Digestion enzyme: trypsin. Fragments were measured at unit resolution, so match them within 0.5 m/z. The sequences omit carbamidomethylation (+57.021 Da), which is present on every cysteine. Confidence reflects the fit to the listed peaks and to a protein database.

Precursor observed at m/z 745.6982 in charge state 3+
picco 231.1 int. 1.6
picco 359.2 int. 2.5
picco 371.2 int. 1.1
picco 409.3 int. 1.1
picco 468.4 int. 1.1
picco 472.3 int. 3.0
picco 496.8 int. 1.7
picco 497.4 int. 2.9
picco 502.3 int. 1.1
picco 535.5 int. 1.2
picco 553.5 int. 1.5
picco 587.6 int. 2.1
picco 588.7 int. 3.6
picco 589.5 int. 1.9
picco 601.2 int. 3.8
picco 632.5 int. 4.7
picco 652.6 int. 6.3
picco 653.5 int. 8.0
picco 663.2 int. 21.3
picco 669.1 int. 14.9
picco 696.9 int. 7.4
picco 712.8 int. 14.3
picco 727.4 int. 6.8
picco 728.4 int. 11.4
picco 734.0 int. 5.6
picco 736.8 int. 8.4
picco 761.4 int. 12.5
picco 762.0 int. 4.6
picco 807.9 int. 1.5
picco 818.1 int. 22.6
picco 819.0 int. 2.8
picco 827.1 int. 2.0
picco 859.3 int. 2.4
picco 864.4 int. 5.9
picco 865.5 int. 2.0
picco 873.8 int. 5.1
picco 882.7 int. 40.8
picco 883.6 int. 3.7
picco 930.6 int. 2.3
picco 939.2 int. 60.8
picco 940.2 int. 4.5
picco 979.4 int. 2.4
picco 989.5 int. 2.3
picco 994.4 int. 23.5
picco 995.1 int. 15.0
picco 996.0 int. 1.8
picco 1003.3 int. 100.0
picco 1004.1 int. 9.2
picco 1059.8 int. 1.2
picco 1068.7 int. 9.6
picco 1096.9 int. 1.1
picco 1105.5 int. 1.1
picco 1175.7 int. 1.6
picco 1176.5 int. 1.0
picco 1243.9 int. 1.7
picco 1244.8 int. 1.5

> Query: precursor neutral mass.
(m/z − 1.00728) × 3 = 2234.073 Da.

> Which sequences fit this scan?
1. VMQLEIEESALKNESDNASK | 99%

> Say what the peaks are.
864.4 is y8 | 1105.5 is y10 | 632.5 is y12++ | 696.9 is y13++ | 761.4 is y14++ | 818.1 is y15++ | 882.7 is y16++ | 939.2 is y17++ | 1003.3 is y18++ | 669.1 is y18+++ | 1068.7 is y19++ | 712.8 is y19+++ | 359.2 is b3 | 472.3 is b4 | 601.2 is b5 | 663.2 is y18-H2O+++ | 994.4 is y18-H2O++ or y18-NH3++ | 865.5 is y8 isotope

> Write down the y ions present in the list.
y8, y10, y12, y13, y14, y15, y16, y17, y18 and y19.